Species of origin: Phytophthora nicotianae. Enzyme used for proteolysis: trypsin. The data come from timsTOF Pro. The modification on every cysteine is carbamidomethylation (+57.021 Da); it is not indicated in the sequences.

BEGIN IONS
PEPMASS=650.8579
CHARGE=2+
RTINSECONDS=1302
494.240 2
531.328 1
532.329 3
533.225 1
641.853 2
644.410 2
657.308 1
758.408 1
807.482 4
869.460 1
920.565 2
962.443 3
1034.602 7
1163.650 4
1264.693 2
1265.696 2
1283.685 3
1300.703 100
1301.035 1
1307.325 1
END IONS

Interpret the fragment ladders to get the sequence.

With m/z 650.8579 and charge 2+, the precursor has a neutral mass of 1299.701 Da.

From the C-terminus, the y series, with water plus one proton (19.018) as its origin:
y? 531.328: +512.310 = an unread stretch
y? 644.410: +113.082 = L/I
y? 807.482: +163.072 = Y
y? 920.565: +113.083 = L/I
y? 1034.602: +114.037 = N
y? 1163.650: +129.048 = E
From the last y ion up to MH+: 137.06 = H

b ladder as read from the N-terminus, with a proton (1.007) as the base:
b? 494.240: +493.233 = an unread stretch
b? 657.308: +163.068 = Y
b? 869.460: +212.152 = a gap that fits L/I + V (order open)
Going from the last b ion to the whole peptide (MH+ minus water): 413.24 = an unread stretch

b 869.460 plus y 531.328 differs from the neutral mass plus two protons by 99.07 = V

Together the steps give HENLYLV[413.24], with each open stretch written as its mass. L = Leu or Ile.

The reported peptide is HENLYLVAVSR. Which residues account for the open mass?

AVSR accounts for the 413.24 gap (calc. 413.239).
Peptide mass: 1299.694 Da (calculated).

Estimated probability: 0.99
Annotation:
531.328,y5
644.410,y6
807.482,y7
920.565,y8
1034.602,y9
1163.650,y10
494.240,b4
657.308,b5
869.460,b7
641.853,prec-H2O++